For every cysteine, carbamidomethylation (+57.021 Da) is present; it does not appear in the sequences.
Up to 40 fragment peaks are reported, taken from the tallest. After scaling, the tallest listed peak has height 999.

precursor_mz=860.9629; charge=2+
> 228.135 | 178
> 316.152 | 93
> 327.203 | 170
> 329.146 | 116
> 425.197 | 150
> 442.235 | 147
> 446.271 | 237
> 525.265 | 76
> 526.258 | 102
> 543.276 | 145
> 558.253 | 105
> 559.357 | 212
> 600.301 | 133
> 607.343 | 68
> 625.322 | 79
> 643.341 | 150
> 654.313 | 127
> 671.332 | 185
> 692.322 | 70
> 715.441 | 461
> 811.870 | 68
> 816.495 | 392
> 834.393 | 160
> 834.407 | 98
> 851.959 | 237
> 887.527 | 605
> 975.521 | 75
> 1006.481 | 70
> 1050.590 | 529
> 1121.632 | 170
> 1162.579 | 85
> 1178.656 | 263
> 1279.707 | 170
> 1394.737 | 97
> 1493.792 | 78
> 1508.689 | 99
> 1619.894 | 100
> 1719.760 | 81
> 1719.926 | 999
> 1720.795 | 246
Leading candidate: INVDTGAYATGVLTAVR
Posterior probability: 99%
Mods: none
Calculated mass: 1719.9155 Da
Error: -2.5 ppm
Backbone bonds with an ion: 11 of 16
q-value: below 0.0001
Stretches of unproven order: I1-N2, G11-V12, T14-R17
Matched peaks:
> 228.135 | 178 "b2"
> 316.152 | 93 "internal-VDT"
> 327.203 | 170 "b3"
> 329.146 | 116 "internal-NVD"
> 425.197 | 150 "b4-NH3"
> 442.235 | 147 "b4"
> 446.271 | 237 "y4"
> 525.265 | 76 "b5-H2O"
> 526.258 | 102 "b5-NH3"
> 543.276 | 145 "b5"
> 558.253 | 105 "?"
> 559.357 | 212 "y5"
> 600.301 | 133 "b6"
> 607.343 | 68 "?"
> 625.322 | 79 "?"
> 643.341 | 150 "a7"
> 654.313 | 127 "b7-NH3"
> 671.332 | 185 "b7"
> 692.322 | 70 "?"
> 715.441 | 461 "y7"
> 811.870 | 68 "?"
> 816.495 | 392 "y8"
> 834.393 | 160 "b8"
> 834.407 | 98 "?"
> 851.959 | 237 "parent-H2O 2+"
> 887.527 | 605 "y9"
> 975.521 | 75 "?"
> 1006.481 | 70 "b10"
> 1050.590 | 529 "y10"
> 1121.632 | 170 "y11"
> 1162.579 | 85 "b12"
> 1178.656 | 263 "y12"
> 1279.707 | 170 "y13"
> 1394.737 | 97 "y14"
> 1493.792 | 78 "y15"
> 1508.689 | 99 "?"
> 1619.894 | 100 "?"
> 1719.760 | 81 "?"
> 1719.926 | 999 "?"
> 1720.795 | 246 "?"

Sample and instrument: Species: Caulobacter vibrioides NA1000. Recorded for this sample: strain: NA1000; material: whole cells. Peptides were generated by digestion with trypsin. Spectrometer: timsTOF Pro.